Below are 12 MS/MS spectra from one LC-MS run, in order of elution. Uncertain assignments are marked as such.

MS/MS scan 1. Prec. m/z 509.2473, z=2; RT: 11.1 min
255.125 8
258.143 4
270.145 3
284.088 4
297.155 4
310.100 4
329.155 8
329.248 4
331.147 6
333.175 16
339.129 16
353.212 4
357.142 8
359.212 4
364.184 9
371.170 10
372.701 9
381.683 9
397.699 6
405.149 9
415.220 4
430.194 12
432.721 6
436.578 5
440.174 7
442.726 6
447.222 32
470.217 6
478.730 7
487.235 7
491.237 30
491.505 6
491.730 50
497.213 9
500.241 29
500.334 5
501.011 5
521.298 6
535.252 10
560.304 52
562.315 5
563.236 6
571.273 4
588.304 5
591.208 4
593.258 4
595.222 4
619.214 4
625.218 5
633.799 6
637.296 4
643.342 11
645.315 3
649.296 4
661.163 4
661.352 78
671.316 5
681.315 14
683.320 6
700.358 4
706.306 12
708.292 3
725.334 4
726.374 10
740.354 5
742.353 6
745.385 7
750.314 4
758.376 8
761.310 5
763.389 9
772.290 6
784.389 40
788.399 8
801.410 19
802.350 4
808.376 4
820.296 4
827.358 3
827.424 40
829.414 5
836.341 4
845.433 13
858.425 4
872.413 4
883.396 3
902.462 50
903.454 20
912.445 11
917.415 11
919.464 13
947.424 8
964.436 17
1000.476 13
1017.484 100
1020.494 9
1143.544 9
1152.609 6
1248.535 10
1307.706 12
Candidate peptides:
  DGTT(-18.01)TLNGEK - good
  DGT(-18.01)TTLNGEK - speculative
Monoisotopic mass: 1016.4775 Da | Share of listed intensity explained: 44% | Bonds covered: 7 of 9
Matched peaks for the leading candidate: y2-H2O (258.143) | y3 (333.175) | b4-H2O (339.129) | b4 (357.142) | y7-NH3^2 (364.184) | y7^2 (372.701) | y4-NH3 (430.194) | b5-H2O (440.174) | y9-H2O^2 (442.726) | y4 (447.222) | precursor-H2O^2 (500.241) | y5 (560.304) | b6 (571.273) | y6-H2O (643.342) | y6 (661.352) | y7-H2O (726.374) | y8-H2O (827.424) | y8 (845.433) | y9 (902.462) | precursor (1017.484)

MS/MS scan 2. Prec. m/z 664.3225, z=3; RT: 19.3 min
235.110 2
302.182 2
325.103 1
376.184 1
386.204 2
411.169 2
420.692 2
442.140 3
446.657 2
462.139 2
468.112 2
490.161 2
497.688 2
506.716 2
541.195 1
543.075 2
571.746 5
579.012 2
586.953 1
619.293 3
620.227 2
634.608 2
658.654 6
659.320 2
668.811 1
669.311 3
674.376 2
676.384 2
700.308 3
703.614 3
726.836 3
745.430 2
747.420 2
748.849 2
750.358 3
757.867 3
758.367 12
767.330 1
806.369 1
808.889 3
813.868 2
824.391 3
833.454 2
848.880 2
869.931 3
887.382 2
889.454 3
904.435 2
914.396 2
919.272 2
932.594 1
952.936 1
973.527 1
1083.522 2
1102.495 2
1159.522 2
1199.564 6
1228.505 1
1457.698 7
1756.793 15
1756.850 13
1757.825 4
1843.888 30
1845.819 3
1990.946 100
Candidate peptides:
  FSIEGHTDNTGSAK(+57.02)INDK - fair
Matched peaks: b2 (235.110) | y3 (376.184) | b11-NH3^2 (571.746) | precursor-NH3^3 (658.654) | y5 (674.376) | y6 (745.430) | y14-H2O^2 (748.849) | y14^2 (757.867) | y15-NH3^2 (813.868) | y16-H2O^2 (869.931) | b8 (887.382) | b17-NH3^2 (914.396) | b10 (1102.495) | b11 (1159.522) | b12-H2O (1228.505) | y13 (1457.698) | y16 (1756.850) | y17 (1843.888) | precursor (1990.946)

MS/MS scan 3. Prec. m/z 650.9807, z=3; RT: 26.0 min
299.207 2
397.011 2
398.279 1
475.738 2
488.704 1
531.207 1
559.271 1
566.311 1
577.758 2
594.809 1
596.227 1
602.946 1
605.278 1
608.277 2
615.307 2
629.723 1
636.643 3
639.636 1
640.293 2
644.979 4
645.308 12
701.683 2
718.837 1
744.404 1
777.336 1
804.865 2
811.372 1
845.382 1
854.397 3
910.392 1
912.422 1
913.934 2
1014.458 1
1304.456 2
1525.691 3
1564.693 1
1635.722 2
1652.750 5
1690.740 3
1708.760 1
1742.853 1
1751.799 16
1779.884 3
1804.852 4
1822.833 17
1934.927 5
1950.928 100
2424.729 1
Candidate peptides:
  KAVVAEEAAATEEVEAAPK with a calcium ion in place of two protons (+37.947 Da) (unlocalised) - tentative
Matched peaks: b3 (299.207) | b4 (398.279) | precursor-H2O^3 (644.979) | precursor-NH3^3 (645.308) | b14^2 (718.837) | y15^2 (777.336) | b17-H2O^2 (845.382) | b17^2 (854.397) | y8 (910.392) | y16-NH3 (1635.722) | y16 (1652.750) | b17-NH3 (1690.740) | y17 (1751.799) | b18 (1804.852) | y18 (1822.833)

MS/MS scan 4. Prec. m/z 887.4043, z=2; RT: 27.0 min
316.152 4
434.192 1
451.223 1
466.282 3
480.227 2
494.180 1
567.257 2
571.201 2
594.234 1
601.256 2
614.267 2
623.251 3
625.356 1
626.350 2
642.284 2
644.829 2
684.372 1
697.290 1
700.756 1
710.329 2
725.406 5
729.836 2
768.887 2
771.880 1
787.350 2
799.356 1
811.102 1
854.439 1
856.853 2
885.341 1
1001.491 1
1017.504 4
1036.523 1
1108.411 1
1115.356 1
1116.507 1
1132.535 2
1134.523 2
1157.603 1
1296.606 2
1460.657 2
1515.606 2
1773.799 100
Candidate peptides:
  SLDYYDYETGTYKR - good
Monoisotopic mass: 1772.7893 Da | Share of listed intensity explained: 72% | Bonds covered: 7 of 13 | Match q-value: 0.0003
Matched peaks: b3 (316.152) | y3 (466.282) | b5 (642.284) | y6 (725.406) | y11^2 (729.836) | y12^2 (787.350) | y7 (854.439) | y8 (1017.504) | y9 (1132.535) | precursor (1773.799)

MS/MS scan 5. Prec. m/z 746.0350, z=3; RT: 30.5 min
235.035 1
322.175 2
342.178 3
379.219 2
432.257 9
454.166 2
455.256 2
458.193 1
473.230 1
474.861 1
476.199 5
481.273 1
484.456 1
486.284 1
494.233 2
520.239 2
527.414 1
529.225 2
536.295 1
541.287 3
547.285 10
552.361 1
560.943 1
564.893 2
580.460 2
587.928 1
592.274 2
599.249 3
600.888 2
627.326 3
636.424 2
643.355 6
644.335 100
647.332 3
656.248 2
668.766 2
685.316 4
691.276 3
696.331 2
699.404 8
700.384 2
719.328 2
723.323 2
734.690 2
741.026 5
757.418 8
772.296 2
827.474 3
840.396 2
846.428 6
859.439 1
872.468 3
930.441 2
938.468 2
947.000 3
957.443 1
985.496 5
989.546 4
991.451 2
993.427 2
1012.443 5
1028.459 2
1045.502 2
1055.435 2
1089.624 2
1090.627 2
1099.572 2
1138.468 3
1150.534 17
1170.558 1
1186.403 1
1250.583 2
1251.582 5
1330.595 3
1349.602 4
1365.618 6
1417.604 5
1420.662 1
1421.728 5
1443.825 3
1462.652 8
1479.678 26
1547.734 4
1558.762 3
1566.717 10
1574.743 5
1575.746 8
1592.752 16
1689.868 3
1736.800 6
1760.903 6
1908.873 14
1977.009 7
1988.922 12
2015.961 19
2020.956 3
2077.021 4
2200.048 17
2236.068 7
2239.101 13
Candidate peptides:
  GTTTDANGKYELNNLPN(+0.98)GSLR - good
Monoisotopic mass: 2235.0768 Da | Share of listed intensity explained: 46% | Bonds covered: 9 of 20 | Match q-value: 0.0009
Matched peaks: internal LNN (342.178) | y7^2 (379.219) | y4 (432.257) | b5-H2O (458.193) | b5 (476.199) | internal YELN (520.239) | b6-H2O (529.225) | y10-NH3^2 (541.287) | y5 (547.285) | y6 (644.335) | y7 (757.418) | y17^2 (938.468) | y9 (985.496) | b10-H2O (991.451) | b12 (1251.582) | b13 (1365.618) | b14-NH3 (1462.652) | b14 (1479.678) | y14-NH3 (1558.762) | b15-H2O (1574.743) | b15-NH3 (1575.746) | b15 (1592.752) | y15 (1689.868) | y16 (1760.903)

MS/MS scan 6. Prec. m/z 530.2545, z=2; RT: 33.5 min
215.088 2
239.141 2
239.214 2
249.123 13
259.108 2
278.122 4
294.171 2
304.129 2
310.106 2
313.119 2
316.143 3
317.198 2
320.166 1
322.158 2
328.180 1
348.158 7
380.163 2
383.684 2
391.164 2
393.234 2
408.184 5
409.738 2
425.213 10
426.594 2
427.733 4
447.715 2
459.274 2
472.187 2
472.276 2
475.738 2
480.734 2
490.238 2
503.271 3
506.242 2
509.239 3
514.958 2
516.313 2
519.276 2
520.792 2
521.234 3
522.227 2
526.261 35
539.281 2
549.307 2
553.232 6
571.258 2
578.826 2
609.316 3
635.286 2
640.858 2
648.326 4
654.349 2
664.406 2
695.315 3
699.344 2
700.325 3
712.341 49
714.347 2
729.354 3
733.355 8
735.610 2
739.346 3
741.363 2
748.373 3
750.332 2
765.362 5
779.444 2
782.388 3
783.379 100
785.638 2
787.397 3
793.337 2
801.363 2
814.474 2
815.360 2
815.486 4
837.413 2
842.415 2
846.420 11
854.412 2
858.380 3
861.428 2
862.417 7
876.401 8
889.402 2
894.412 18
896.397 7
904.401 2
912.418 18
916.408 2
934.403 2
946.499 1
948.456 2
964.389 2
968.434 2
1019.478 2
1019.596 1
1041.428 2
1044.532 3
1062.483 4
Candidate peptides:
  FEAWTSYR - good
Monoisotopic mass: 1058.4821 Da | Share of listed intensity explained: 57% | Bonds covered: 5 of 7 | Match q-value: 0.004
Matched peaks: a2 (249.123) | b2-H2O (259.108) | a3 (320.166) | b3 (348.158) | y6-NH3^2 (383.684) | y3-NH3 (408.184) | y3 (425.213) | y7-H2O^2 (447.715) | y4-NH3 (509.239) | precursor-H2O^2 (521.234) | y4 (526.261) | b5 (635.286) | y5-NH3 (695.315) | y5 (712.341) | y6-H2O (765.362) | y6 (783.379) | y7-H2O (894.412) | y7 (912.418)

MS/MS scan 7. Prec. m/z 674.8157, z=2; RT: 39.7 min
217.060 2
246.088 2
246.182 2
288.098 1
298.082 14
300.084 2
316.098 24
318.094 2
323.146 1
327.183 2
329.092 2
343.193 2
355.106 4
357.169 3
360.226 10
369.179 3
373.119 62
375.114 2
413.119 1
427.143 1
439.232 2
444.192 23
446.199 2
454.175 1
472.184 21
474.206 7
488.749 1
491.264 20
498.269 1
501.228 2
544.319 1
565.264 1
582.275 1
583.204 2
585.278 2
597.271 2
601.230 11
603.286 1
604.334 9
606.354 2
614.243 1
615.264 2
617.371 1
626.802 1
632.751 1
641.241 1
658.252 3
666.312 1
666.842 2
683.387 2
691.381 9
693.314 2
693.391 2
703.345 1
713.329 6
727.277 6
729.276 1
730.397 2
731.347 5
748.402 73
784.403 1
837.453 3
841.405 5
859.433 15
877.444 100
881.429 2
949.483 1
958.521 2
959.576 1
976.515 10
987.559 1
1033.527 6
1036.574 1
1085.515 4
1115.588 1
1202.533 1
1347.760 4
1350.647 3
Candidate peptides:
  C(+39.99)TAGVEGSIMNVK - fair
Matched peaks: a2 (217.060) | y2 (246.182) | a3 (288.098) | b3-H2O (298.082) | b3 (316.098) | y3-NH3 (343.193) | b4-H2O (355.106) | y3 (360.226) | b4 (373.119) | y8^2 (439.232) | a5 (444.192) | b5-H2O (454.175) | b5 (472.184) | y4 (491.264) | b6 (601.230) | b7 (658.252) | precursor-NH3^2 (666.312) | y6 (691.381) | b8-H2O (727.277) | y7-H2O (730.397) | y7 (748.402) | y8-H2O (859.433) | y8 (877.444) | y9-H2O (958.521) | y9 (976.515) | y10 (1033.527) | b12 (1202.533)

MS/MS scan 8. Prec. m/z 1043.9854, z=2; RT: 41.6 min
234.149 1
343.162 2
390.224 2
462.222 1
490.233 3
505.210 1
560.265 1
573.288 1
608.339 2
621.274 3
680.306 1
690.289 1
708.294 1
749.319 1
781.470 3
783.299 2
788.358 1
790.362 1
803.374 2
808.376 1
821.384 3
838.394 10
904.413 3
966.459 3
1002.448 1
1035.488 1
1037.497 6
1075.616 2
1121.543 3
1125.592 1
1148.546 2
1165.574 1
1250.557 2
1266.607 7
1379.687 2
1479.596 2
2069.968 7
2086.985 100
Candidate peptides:
  FGGEVMSLTQAQN(+0.98)DAFGVSK - good
Monoisotopic mass: 2085.9677 Da | Share of listed intensity explained: 84% | Bonds covered: 10 of 19 | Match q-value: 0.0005
Matched peaks: y2 (234.149) | internal GGEV (343.162) | b5 (490.233) | y6 (608.339) | b6 (621.274) | b7-H2O (690.289) | b7 (708.294) | y15-H2O^2 (790.362) | b8-H2O (803.374) | b8 (821.384) | y8 (838.394) | b9-H2O (904.413) | y9 (966.459) | precursor-NH3^2 (1035.488) | y10 (1037.497) | b11 (1121.543) | y11-NH3 (1148.546) | y11 (1165.574) | y12 (1266.607) | y13 (1379.687) | precursor (2086.985)

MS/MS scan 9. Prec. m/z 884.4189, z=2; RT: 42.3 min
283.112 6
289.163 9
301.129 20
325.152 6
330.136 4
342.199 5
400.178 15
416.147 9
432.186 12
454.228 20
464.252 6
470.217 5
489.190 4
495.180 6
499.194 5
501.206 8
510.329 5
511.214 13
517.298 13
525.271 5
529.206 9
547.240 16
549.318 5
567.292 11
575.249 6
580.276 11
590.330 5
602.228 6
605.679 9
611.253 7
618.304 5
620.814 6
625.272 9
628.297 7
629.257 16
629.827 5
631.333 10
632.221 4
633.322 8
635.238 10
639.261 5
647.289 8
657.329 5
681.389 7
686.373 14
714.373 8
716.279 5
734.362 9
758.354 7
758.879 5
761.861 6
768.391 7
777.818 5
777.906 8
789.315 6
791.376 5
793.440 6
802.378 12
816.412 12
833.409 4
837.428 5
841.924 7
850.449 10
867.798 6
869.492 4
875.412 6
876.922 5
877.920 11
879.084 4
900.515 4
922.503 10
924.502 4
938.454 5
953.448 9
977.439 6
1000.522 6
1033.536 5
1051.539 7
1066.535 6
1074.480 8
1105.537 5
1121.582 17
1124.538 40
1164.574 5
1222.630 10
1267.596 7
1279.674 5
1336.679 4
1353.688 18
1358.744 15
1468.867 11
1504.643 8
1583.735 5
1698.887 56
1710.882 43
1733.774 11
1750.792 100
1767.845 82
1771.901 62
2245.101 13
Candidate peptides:
  WNMGGTAQELYEAGIK - good
Monoisotopic mass: 1766.8298 Da | Share of listed intensity explained: 18% | Bonds covered: 8 of 15 | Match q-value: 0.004
Matched peaks: b2 (301.129) | b4 (489.190) | y5 (517.298) | b6-H2O (629.257) | y12-H2O^2 (631.333) | y14^2 (734.362) | y15^2 (791.376) | y7 (793.440) | precursor-H2O^2 (875.412) | y10 (1121.582) | y11 (1222.630) | y13 (1336.679) | precursor (1767.845)

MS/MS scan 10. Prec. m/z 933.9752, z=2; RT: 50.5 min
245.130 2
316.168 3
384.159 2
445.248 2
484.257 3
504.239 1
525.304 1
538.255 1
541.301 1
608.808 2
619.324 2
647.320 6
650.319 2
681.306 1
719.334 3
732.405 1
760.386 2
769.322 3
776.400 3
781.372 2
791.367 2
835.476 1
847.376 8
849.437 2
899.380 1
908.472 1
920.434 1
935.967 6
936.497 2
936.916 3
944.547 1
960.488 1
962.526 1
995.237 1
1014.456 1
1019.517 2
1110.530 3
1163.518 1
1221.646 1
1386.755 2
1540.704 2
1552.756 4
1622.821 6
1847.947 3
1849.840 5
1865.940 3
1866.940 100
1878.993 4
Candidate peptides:
  PFAPAYIFLGAGAENSNK - good
Monoisotopic mass: 1865.9312 Da | Share of listed intensity explained: 65% | Bonds covered: 7 of 17 | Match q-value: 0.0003
Matched peaks: b2 (245.130) | b3 (316.168) | b5 (484.257) | a6 (619.324) | b6 (647.320) | y7 (719.334) | y15^2 (776.400) | y9 (847.376) | y10 (960.488) | y16 (1622.821) | precursor (1866.940)

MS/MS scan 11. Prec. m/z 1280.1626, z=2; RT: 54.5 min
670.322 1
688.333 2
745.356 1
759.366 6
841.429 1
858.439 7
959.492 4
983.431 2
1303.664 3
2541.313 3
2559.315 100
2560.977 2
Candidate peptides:
  ITDMGGIAVTPSIPEVQQEFASLR - tentative
Matched peaks: b7-H2O (670.322) | b7 (688.333) | b8 (759.366) | b9 (858.439) | b10 (959.492) | y11 (1303.664) | precursor (2559.315)

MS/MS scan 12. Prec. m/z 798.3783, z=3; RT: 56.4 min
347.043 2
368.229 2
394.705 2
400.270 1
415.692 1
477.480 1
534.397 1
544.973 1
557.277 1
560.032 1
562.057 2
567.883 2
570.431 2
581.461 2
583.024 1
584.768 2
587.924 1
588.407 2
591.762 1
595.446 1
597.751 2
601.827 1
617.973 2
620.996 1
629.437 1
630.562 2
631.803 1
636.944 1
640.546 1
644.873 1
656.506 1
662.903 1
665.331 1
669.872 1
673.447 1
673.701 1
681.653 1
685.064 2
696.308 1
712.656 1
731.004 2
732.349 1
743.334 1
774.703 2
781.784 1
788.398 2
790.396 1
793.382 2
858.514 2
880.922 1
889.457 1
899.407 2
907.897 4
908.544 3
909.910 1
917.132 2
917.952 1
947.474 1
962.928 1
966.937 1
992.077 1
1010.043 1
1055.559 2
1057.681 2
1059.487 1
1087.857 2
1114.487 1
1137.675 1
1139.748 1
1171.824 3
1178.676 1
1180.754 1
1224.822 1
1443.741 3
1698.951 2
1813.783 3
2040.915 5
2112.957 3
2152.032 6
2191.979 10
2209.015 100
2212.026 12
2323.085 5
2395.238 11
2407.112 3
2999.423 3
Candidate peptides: unassigned

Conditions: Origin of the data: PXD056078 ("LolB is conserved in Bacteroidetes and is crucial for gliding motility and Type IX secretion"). Source species: Flavobacterium johnsoniae. The sample was digested using trypsin. Instrument = timsTOF Pro.